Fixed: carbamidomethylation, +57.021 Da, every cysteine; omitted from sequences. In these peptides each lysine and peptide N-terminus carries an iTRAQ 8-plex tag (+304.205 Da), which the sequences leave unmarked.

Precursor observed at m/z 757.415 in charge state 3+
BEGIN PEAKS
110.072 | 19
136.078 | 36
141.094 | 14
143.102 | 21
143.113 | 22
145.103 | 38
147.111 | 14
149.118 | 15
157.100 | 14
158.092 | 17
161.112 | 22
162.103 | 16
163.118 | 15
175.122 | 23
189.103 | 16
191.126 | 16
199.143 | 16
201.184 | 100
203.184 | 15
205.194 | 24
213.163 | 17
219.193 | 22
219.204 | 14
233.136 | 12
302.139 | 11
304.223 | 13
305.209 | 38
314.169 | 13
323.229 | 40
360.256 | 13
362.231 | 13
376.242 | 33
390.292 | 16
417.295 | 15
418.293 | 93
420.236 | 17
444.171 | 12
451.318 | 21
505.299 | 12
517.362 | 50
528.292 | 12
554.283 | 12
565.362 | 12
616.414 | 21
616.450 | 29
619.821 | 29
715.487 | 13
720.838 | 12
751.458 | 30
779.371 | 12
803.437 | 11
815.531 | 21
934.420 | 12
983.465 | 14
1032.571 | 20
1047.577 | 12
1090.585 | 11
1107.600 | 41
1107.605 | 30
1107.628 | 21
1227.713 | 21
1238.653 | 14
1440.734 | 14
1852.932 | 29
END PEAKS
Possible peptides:
- IVVVDSDMPSGDSGKR (0.90)
Formula: C82[13C]14H164N26[15N]2O32S
Monoisotopic mass: 2269.2198 Da
Observed mass: 2269.223 Da
Residues the ladder does not order: V3-D5, S6-D7, P9-D12, S13-K15
Peaks accounted for: {"b1": 418.293, "b2": 517.362, "y4(2+)": 376.242, "y8": 1107.605, "y9(2+)": 619.821, "y15": 1852.932, "y1": 175.122, "b7": 1032.571, "y1-17": 158.092, "y9": 1238.653, "y11": 1440.734, "internal VVD": 314.169, "internal PSGDS": 444.171, "y8-17": 1090.585}

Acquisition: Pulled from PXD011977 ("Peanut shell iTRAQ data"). Organism(s): Arachis hypogaea. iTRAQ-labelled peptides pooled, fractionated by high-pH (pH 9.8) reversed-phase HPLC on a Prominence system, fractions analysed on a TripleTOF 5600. Recorded for this sample: run type: fraction series; material: shell; extract: high-pH reversed-phase peptide fraction; itraq channels: mixed treatment conditions. Enzymatic digestion was performed using trypsin. Which instrument? TripleTOF 5600.